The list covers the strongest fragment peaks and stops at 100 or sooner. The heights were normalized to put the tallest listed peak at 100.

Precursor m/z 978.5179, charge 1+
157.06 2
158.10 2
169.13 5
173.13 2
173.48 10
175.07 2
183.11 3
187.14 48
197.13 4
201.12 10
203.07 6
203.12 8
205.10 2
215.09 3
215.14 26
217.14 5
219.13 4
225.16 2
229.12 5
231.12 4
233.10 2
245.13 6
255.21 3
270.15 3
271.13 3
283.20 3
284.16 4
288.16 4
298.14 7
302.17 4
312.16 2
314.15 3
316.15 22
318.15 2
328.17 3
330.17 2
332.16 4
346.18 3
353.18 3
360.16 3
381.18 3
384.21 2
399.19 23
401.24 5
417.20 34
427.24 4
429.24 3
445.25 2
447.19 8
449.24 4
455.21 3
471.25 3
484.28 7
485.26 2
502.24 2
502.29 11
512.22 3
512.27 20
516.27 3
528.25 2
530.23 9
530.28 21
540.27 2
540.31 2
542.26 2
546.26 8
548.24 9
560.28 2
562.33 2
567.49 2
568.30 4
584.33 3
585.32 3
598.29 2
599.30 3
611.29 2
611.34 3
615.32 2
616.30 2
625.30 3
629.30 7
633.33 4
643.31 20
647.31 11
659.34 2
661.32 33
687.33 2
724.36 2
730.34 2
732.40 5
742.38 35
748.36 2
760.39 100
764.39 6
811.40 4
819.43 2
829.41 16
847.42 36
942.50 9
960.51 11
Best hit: TLSDIMVSL (confidence 0.99)
Formula: C42H75N9O15S | Theoretical neutral mass: 977.5103 Da | Precursor error: +0.3 ppm | Explained intensity: 72% | Backbone bonds with an ion: 7 of 8 | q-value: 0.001 | Protein match: Testis-expressed protein 10 (TEX10, Q9NXF1) | Neutral mass: 977.511 Da | Residues the ladder does not order: T1-L2
Peak assignments:
m/z 175.07: internal SD-CO
m/z 187.14: a2
m/z 201.12: y2-H2O
m/z 203.07: internal SD
m/z 203.12: internal MV-CO
m/z 215.14: b2
m/z 217.14: internal IM-CO
m/z 219.13: y2
m/z 229.12: internal DI
m/z 231.12: internal MV
m/z 245.13: internal IM
m/z 298.14: internal LSD-H2O
m/z 302.17: b3
m/z 316.15: internal LSD
m/z 318.15: internal MVS
m/z 360.16: internal DIM
m/z 399.19: b4-H2O
m/z 417.20: b4
m/z 429.24: internal LSDI
m/z 447.19: internal SDIM
m/z 449.24: y4
m/z 502.29: a5
m/z 512.27: b5-H2O
m/z 530.28: b5
m/z 562.33: y5
m/z 633.33: a6
m/z 643.31: b6-H2O
m/z 659.34: y6-H2O
m/z 661.32: b6
m/z 732.40: a7
m/z 742.38: b7-H2O
m/z 760.39: b7
m/z 764.39: y7
m/z 819.43: a8
m/z 829.41: b8-H2O
m/z 847.42: b8
m/z 960.51: precursor-H2O

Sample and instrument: Sample organism: Homo sapiens. Sample conditions: run type: fraction series; strain: SK-N-MC expressing HLA-A*02:01; material: cells; health: Ewing sarcoma; treatment: untreated; extract: HLA class I peptides (bb7.2 immunoprecipitation); fraction: 2. Digestion enzyme: none used. Instrument: Orbitrap Fusion.